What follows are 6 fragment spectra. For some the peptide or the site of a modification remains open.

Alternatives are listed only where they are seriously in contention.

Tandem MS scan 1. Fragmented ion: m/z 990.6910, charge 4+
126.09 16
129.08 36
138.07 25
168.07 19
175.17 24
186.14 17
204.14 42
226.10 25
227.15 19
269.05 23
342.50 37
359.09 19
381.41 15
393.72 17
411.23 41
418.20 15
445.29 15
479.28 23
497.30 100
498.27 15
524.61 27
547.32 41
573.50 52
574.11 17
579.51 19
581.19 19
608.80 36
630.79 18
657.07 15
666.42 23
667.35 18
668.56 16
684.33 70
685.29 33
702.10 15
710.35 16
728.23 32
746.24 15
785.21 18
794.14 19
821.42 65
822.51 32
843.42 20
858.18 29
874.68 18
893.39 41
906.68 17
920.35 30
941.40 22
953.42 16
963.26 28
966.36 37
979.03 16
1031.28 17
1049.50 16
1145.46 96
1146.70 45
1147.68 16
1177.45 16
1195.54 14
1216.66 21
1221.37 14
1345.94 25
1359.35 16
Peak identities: no ion series assigned
Proposed peptide: none found

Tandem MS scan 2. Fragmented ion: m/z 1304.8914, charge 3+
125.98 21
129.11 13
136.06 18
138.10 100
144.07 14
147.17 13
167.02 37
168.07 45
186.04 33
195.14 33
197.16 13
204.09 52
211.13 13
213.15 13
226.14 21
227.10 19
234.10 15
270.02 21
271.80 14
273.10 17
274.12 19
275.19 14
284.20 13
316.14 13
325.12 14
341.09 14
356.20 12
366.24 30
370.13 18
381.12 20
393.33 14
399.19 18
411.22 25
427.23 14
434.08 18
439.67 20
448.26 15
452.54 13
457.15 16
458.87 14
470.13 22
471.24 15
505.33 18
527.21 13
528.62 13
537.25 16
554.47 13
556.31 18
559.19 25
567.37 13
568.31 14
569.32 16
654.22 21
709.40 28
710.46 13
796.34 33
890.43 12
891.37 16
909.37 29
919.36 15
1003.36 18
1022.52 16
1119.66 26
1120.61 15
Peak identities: no ion series assigned
Proposed peptide: unidentified

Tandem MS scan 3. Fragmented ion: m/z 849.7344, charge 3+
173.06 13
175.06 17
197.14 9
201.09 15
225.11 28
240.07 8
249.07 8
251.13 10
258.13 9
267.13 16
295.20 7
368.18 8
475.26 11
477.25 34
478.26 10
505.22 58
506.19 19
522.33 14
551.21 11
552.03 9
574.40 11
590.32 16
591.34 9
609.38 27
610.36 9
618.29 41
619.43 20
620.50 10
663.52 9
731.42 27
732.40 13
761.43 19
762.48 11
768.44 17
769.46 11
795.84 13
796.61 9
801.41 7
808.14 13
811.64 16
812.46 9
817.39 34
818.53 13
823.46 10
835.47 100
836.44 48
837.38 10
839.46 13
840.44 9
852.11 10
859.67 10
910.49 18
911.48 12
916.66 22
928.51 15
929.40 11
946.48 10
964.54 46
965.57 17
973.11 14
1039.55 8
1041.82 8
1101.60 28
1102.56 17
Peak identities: 175.06 (y1 +R), 522.33 (y4 +PHL), 609.38 (y5 +S), 835.47 (y7 +PE), 964.54 (y8 +E), 1101.60 (y9 +H), 663.52 (y11(2+) +SH), 761.43 (y13(2+) +PV), 240.07 (b2 +(pyro)-QQ), 368.18 (b3 +Q), 505.22 (b4 +H), 618.29 (b5 +L), 731.42 (b6 +L), 946.48 (y8-H2O), 916.66 (y16-H3PO4(2+)), 973.11 (y17-H3PO4(2+)), 928.51 (b8-H3PO4), 808.14 (b14-H3PO4(2+)), 590.32 (a5), 477.25 (a4 or b12-H2O(3+)), 817.39 (p-H3PO4(3+)), 506.19 (b4 M+1), 610.36 (y5 M+1), 619.43 (b5 M+1), 732.40 (b6 M+1), 836.44 (y7 M+1), 929.40 (b8-H3PO4 M+1), 1102.56 (y9 M+1)
Proposed peptide: (pyro)-QQQHLLQS(ph)PVSHHEPESPHLR
Estimated probability: 0.80
Other candidates: (pyro)-QQQHLLQSPVS(ph)HHEPESPHLR [0.20]
Taxon: Mus musculus

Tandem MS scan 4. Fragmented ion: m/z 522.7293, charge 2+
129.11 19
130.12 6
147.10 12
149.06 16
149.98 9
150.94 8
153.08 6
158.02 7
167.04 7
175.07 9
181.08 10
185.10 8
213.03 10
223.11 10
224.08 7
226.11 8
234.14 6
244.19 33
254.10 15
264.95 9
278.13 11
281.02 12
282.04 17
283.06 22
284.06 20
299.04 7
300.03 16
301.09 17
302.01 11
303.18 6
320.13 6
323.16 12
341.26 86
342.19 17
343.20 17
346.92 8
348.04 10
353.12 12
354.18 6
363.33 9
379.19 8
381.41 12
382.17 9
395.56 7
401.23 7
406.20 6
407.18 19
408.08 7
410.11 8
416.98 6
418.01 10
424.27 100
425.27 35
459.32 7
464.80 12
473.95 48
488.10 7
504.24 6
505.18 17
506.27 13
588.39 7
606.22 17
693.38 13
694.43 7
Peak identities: 147.10 (y1 +K), 244.19 (y2 +P), 341.26 (y3 +P), 693.38 (y7), 264.95 (b2 +S(ph)P), 129.11 (y1-H2O), 226.11 (y2-H2O), 323.16 (y3-H2O), 167.04 (b2-H3PO4), 254.10 (b3-H3PO4), 606.22 (b7-H3PO4), 473.95 (p-H3PO4(2+)), 694.43 (y7 M+1)
Proposed peptide: S(ph)PSGASHPPK
Estimated probability: 0.60
Other candidates: SPS(ph)GASHPPK [0.35]
Taxon: Mus musculus

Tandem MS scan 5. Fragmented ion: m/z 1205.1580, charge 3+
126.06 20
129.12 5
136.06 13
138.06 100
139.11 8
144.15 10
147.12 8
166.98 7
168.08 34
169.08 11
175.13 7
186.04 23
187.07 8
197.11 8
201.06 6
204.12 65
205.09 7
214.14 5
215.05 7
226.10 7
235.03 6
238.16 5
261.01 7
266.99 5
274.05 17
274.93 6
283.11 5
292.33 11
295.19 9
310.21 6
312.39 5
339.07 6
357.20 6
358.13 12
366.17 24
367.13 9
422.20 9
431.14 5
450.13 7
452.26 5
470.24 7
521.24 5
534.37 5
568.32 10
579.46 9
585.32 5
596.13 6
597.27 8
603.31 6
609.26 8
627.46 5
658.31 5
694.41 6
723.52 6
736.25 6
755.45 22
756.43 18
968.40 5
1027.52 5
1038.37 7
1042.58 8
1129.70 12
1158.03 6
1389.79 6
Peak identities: no ion series assigned
Proposed peptide: unassigned

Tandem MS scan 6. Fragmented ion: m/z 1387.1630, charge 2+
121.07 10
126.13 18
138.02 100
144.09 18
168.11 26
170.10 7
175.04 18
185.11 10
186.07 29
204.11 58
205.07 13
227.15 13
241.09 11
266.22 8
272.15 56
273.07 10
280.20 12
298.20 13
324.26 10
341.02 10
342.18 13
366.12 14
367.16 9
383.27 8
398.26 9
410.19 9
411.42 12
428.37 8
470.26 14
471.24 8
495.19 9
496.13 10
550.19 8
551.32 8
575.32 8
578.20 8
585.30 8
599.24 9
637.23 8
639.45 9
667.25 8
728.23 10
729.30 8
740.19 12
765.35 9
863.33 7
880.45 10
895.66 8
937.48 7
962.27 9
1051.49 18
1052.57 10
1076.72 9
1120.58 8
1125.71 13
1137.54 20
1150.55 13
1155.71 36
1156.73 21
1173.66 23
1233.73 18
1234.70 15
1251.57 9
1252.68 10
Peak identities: 175.04 (y1 +R), 272.15 (y2 +P), 185.11 (b2 +SP), 298.20 (b3 +L), 880.45 (b9), 937.48 (b10 +G), 1051.49 (b11 +N), 1150.55 (b12 +V), 1251.57 (b13 +T), 637.23 (y5-H2O), 1155.71 (y10-H3PO4), 280.20 (b3-H2O), 551.32 (b6-H2O), 863.33 (b9-NH3), 383.27 (a4), 470.26 (a5), 765.35 (a8 or y6-H2O), 1052.57 (b11 M+1), 1156.73 (y10-H3PO4 M+1)
Proposed peptide: SPLLSASHSGNVTPTAPPYLQESS(ph)PR
Estimated probability: 0.50
Other candidates: SPLLSASHSGNVTPT(ph)APPYLQESSPR [0.35]; SPLLSASHSGNVT(ph)PTAPPYLQESSPR [0.05]
Taxon: Mus musculus

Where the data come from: Taxonomy: Mus musculus. MS instrument: Orbitrap Fusion Lumos. Expect fragment mass errors of up to 0.5 m/z.